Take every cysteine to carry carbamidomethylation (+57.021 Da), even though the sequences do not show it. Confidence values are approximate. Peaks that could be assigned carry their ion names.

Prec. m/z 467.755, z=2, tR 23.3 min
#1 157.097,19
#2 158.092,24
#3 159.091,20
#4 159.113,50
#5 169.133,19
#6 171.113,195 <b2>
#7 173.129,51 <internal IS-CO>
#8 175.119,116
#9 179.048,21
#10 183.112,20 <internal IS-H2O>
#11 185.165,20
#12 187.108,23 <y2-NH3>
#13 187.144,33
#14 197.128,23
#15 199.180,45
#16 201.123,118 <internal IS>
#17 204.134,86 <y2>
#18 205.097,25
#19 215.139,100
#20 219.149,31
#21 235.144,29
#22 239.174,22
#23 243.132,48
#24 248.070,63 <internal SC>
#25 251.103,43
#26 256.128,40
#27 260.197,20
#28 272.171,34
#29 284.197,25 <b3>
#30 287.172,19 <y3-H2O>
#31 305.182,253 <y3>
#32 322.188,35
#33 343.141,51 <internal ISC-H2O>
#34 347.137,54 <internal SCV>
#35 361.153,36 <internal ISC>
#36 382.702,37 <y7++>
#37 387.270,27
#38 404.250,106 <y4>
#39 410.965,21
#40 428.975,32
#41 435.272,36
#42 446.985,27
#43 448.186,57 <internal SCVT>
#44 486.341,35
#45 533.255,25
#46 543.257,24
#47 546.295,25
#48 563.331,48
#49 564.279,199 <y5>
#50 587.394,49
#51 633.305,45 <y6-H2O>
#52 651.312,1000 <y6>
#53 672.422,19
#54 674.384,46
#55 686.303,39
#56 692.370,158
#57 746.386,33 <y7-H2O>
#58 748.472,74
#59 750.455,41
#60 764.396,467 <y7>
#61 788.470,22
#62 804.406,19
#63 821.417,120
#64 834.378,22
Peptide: GLISCVTGK
Certainty: 0.99
Mods: only the fixed ones | Molecular formula: C39H71N11O13S | Theoretical neutral mass: 933.4954 Da | Bonds covered: 6 of 8 | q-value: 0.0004

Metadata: The sample originates from Nicotiana benthamiana. Conditions of this sample: material: leaf; treatment: biotin labelling; time: 2 h; extract: streptavidin enrichment of biotinylated proteins. The protease used was trypsin. Mass spectrometer: Q Exactive. Fragmentation method: HCD.